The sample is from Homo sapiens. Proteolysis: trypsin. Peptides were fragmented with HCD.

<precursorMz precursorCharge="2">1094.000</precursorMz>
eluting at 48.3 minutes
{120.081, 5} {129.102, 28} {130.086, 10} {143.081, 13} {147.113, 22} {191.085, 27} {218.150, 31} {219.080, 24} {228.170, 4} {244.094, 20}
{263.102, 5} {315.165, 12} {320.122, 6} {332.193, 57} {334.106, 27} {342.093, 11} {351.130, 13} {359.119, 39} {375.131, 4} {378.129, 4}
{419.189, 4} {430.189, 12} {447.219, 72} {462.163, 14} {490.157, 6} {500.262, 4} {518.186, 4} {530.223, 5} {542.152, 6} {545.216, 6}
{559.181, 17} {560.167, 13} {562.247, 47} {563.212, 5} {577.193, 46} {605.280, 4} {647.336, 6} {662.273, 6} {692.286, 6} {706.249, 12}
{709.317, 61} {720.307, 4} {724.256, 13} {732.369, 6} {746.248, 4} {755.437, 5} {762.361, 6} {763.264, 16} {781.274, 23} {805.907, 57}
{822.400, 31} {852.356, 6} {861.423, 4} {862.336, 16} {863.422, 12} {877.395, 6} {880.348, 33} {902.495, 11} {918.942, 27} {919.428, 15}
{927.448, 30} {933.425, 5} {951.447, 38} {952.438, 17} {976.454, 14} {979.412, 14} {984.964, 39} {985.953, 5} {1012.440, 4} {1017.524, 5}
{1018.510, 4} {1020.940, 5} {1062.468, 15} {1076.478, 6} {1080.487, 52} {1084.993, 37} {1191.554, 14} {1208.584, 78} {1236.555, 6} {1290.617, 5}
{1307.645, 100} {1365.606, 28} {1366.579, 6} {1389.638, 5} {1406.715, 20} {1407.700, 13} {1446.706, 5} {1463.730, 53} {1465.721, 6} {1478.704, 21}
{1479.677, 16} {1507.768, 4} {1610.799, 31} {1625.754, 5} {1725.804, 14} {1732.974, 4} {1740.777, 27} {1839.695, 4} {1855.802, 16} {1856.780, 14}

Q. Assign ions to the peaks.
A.
ion	m/z
y1 +K	147.113
y2 +A	218.150
y3 +N	332.193
y4 +D	447.219
y5 +D	562.247
y6 +F	709.317
y7 +I	822.400
y8 +E	951.447
y9 +E	1080.487
y10 +K	1208.584
y11 +V	1307.645
y12 +V	1406.715
y13 +G	1463.730
y13²⁺	732.369
y14 +F	1610.799
y14²⁺	805.907
y15²⁺ +D	863.422
y16²⁺ +Q	927.448
y17²⁺ +D	984.964
b2 +SM	219.080
b3 +D	334.106
b4 +Q	462.163
b5 +D	577.193
b6 +F	724.256
b7 +G	781.274
b8 +V	880.348
b9 +V	979.412
b11 +KE	1236.555
b12 +E	1365.606
b13 +I	1478.704
b14 +F	1625.754
b15 +D	1740.777
b16 +D	1855.802
b18²⁺ +NA	1020.940
y1-H2O	129.102
y1-NH3	130.086
y3-NH3	315.165
y4-NH3	430.189
y5-NH3	545.216
y6-NH3	692.286
y8-H2O	933.425
y9-H2O	1062.468
y10-NH3	1191.554
y11-NH3	1290.617
y13-NH3	1446.706
y16-NH3²⁺	918.942
y17-NH3²⁺	976.454
b5-H2O	559.181
b5-NH3	560.167
b6-H2O	706.249
b7-H2O	763.264
b8-H2O	862.336
b18-NH3²⁺	1012.440
a2	191.085
a8	852.356
p-H2O²⁺	1084.993
int VK	228.170
int DQ	244.094
int DF	263.102
int DFG	320.122
int DQD	359.119
int MDQ	375.131
int FDD	378.129
int DFGV	419.189
int MDQD	490.157
imm(F)	120.081

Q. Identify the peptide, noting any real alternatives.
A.
* SMDQDFGVVKEEIFDDNAK [99%]

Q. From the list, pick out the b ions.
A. b2, b3, b4, b5, b6, b7, b8, b9, b11, b12, b13, b14, b15, b16 and b18.

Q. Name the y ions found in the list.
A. y1, y2, y3, y4, y5, y6, y7, y8, y9, y10, y11, y12, y13, y14, y15, y16 and y17.

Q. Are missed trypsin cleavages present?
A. 1 left uncut: after K10.